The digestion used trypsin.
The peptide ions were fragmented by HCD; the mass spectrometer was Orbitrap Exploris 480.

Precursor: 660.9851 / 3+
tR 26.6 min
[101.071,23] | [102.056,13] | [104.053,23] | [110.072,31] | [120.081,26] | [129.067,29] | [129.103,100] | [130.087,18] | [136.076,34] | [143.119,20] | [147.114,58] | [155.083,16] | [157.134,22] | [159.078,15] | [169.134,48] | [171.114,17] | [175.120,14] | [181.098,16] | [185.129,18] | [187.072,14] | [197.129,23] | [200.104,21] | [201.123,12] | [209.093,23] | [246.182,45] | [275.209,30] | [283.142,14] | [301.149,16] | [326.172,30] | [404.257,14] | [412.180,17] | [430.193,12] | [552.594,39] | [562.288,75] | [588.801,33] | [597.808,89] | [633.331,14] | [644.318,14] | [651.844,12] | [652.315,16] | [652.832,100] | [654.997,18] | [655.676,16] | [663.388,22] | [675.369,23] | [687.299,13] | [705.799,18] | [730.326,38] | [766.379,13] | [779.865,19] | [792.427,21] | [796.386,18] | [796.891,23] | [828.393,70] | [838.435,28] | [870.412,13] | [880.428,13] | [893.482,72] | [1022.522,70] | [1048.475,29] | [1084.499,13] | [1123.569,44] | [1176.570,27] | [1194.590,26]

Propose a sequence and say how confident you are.
EPVPVEVM(ox)DMYGEKDVK
Confidence: 0.95

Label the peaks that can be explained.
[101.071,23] unknown | [102.056,13] a1 | [104.053,23] imm M | [110.072,31] unknown | [120.081,26] unknown | [129.067,29] unknown | [129.103,100] y1-18 | [130.087,18] y1-17 | [136.076,34] imm Y | [143.119,20] unknown | [147.114,58] y1 | [155.083,16] unknown | [157.134,22] unknown | [159.078,15] unknown | [169.134,48] unknown | [171.114,17] unknown | [175.120,14] unknown | [181.098,16] unknown | [185.129,18] unknown | [187.072,14] unknown | [197.129,23] unknown | [200.104,21] unknown | [201.123,12] unknown | [209.093,23] b2-18 | [246.182,45] y2 | [275.209,30] unknown | [283.142,14] unknown | [301.149,16] unknown | [326.172,30] b3 | [404.257,14] unknown | [412.180,17] unknown | [430.193,12] int. GEKD | [552.594,39] y14^3 | [562.288,75] unknown | [588.801,33] unknown | [597.808,89] unknown | [633.331,14] b6-18 | [644.318,14] unknown | [651.844,12] unknown | [652.315,16] unknown | [652.832,100] unknown | [654.997,18] unknown | [655.676,16] unknown | [663.388,22] unknown | [675.369,23] y6 | [687.299,13] unknown | [705.799,18] unknown | [730.326,38] y12^2 | [766.379,13] unknown | [779.865,19] y13^2 | [792.427,21] unknown | [796.386,18] y14-64^2 | [796.891,23] y14-64^2 iso1 | [828.393,70] y14^2 | [838.435,28] y7 | [870.412,13] unknown | [880.428,13] unknown | [893.482,72] unknown | [1022.522,70] unknown | [1048.475,29] unknown | [1084.499,13] y9 | [1123.569,44] unknown | [1176.570,27] unknown | [1194.590,26] unknown